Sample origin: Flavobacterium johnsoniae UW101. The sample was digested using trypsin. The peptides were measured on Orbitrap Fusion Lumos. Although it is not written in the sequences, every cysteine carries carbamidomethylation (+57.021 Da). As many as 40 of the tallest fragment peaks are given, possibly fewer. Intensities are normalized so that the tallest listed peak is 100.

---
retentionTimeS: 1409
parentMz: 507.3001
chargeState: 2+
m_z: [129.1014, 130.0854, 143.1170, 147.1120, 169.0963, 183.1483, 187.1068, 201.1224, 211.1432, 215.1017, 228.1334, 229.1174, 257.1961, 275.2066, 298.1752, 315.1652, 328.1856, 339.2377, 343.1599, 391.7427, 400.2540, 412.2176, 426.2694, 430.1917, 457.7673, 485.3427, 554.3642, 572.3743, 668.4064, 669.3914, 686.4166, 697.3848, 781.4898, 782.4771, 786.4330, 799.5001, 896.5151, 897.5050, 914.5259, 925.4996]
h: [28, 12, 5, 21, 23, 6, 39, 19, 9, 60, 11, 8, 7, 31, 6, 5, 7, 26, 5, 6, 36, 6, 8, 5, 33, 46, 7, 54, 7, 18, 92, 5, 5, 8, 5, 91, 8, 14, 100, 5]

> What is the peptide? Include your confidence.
{"VDLNSPIKK": "very strong, 99%"}

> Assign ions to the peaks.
[(147.11, "y1 +K"), (275.21, "y2 +K"), (485.34, "y4 +PI"), (572.37, "y5 +S"), (686.42, "y6 +N"), (799.50, "y7 +L"), (400.25, "y7^2"), (914.53, "y8 +D"), (457.77, "y8^2"), (215.10, "b2 +VD"), (328.19, "b3 +L"), (129.10, "y1-H2O"), (130.09, "y1-NH3"), (257.20, "y2-H2O"), (554.36, "y5-H2O"), (668.41, "y6-H2O"), (669.39, "y6-NH3"), (781.49, "y7-H2O"), (782.48, "y7-NH3"), (391.74, "y7-NH3^2"), (896.52, "y8-H2O"), (897.51, "y8-NH3"), (187.11, "a2"), (183.15, "int PI-CO"), (201.12, "int DL-CO"), (211.14, "int PI"), (228.13, "int LN"), (229.12, "int DL"), (298.18, "int SPI"), (315.17, "int LNS"), (339.24, "int PIK"), (343.16, "int DLN"), (412.22, "int LNSP"), (426.27, "int SPIK"), (430.19, "int DLNS")]

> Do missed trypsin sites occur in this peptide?
n = 1; after K8.

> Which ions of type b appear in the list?
b2 and b3.

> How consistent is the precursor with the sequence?
The expected m/z is 507.3031, making the error -6.0 ppm.